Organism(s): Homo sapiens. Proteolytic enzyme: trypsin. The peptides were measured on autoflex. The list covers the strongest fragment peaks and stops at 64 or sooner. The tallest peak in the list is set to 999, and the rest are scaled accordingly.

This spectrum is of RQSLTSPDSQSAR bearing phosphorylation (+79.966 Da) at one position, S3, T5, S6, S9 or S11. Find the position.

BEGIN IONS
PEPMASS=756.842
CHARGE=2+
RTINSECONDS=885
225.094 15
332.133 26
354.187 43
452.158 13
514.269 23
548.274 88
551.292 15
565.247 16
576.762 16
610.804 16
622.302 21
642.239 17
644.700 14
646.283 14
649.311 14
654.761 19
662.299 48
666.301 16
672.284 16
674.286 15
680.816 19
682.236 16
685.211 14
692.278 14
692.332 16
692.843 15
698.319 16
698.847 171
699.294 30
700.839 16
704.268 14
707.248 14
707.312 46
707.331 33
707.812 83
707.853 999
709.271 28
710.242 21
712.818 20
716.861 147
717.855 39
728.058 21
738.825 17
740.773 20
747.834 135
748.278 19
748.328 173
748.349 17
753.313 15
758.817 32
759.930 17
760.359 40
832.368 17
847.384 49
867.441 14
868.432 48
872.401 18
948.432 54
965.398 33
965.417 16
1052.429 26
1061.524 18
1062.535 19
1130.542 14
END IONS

S3 fits b4 at 565.247, y9 at 948.432 and y10 at 1061.524; the alternative, T5, fails to. The ions y8 at 847.384, y9 at 948.432 and y10 at 1061.524 fit S3 and not S6. The signal assigned to y5 at 548.274, y8 at 847.384 and y9 at 948.432 is compatible with S3 and not with S9. Modification site S3, peptide RQS(+79.97)LTSPDSQSAR.

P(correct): 99%
Peak labels: b3-98 at 354.187 | b3 at 452.158 | y5 at 548.274 | b4 at 565.247 | y6-17 at 646.283 | b5 at 666.301 | precursor-98^2+ at 707.853 | precursor-18^2+ at 747.834 | precursor-17^2+ at 748.328 | b6 at 753.313 | y7 at 760.359 | b7-18 at 832.368 | y8 at 847.384 | b8-98 at 867.441 | y9 at 948.432 | b8 at 965.417 | b9 at 1052.429 | y10 at 1061.524 | y10 isotope at 1062.535 | y11-98 at 1130.542